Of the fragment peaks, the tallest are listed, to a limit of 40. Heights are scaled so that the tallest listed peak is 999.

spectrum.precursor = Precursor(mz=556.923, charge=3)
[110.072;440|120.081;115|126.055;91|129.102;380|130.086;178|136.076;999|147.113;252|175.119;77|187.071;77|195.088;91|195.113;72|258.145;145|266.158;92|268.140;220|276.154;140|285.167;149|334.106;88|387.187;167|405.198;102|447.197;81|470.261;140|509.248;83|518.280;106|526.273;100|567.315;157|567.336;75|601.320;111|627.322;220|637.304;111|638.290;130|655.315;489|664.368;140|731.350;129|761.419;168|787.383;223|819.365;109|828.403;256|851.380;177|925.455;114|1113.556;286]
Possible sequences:
  QRPGSEYGEM[+15.9949]IEEK (99%)
Mods: oxidation on M10 | Calculated monoisotopic mass: 1667.7461 Da | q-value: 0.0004
Peak annotations:
[110.072;440 (n/a)|120.081;115 (n/a)|126.055;91 (n/a)|129.102;380 (y1-H2O)|130.086;178 (y1-NH3)|136.076;999 (immonium Y)|147.113;252 (y1)|175.119;77 (n/a)|187.071;77 (int. GE)|195.088;91 (n/a)|195.113;72 (n/a)|258.145;145 (y2-H2O)|266.158;92 (n/a)|268.140;220 (b2-NH3)|276.154;140 (y2)|285.167;149 (b2)|334.106;88 (int. GEM[+15.9949])|387.187;167 (y3-H2O)|405.198;102 (y3)|447.197;81 (n/a)|470.261;140 (n/a)|509.248;83 (b5-NH3)|518.280;106 (y4)|526.273;100 (b5)|567.315;157 (n/a)|567.336;75 (n/a)|601.320;111 (y5-CH4SO)|627.322;220 (a6)|637.304;111 (b6-H2O)|638.290;130 (b6-NH3)|655.315;489 (b6)|664.368;140 (n/a)|731.350;129 (n/a)|761.419;168 (n/a)|787.383;223 (y7-CH4SO)|819.365;109 (n/a)|828.403;256 (n/a)|851.380;177 (y7)|925.455;114 (n/a)|1113.556;286 (n/a)]

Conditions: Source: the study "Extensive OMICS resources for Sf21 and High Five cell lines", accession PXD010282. Species listed for the study: Spodoptera frugiperda and Trichoplusia ni. The sample: strain: Sf21; material: cells; extract: tryptic peptides, high pH reversed-phase prefractionated; method: MaxQuant Andromeda peak list, HCD FTMS. Protease for the digest: trypsin. The peak lists were processed by MaxQuant, which moves fragments of known charge to their 1+ m/z.